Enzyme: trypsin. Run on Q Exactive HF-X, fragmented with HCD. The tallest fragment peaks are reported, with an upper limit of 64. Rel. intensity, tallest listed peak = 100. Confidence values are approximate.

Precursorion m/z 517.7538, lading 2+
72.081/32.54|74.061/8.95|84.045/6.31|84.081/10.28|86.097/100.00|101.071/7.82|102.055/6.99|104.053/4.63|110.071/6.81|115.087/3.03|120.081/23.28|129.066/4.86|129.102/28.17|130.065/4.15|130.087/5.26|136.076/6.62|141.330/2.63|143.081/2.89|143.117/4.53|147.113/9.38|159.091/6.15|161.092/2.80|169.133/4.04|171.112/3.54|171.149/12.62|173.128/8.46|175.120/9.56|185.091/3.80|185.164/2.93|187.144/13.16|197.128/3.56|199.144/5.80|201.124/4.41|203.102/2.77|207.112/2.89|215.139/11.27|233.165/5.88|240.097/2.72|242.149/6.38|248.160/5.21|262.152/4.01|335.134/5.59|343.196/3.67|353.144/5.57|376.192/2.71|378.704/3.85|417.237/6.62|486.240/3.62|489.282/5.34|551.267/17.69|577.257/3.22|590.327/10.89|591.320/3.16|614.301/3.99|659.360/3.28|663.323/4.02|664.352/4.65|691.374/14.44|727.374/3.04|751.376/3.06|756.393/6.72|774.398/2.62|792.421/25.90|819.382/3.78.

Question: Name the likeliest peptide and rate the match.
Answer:
#1 (pyro)-QATSISSETK (prob. 0.99)

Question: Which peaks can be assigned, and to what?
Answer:
74.061  imm(T)
84.045  a1
84.081  imm(K-NH3)
86.097  imm(L/I)
101.071  imm(Q)
102.055  imm(E)
129.102  y1-H2O
130.087  y1-NH3
147.113  y1
248.160  y2
353.144  b4-H2O
376.192  y7^2
551.267  y5
664.352  y6
751.376  y7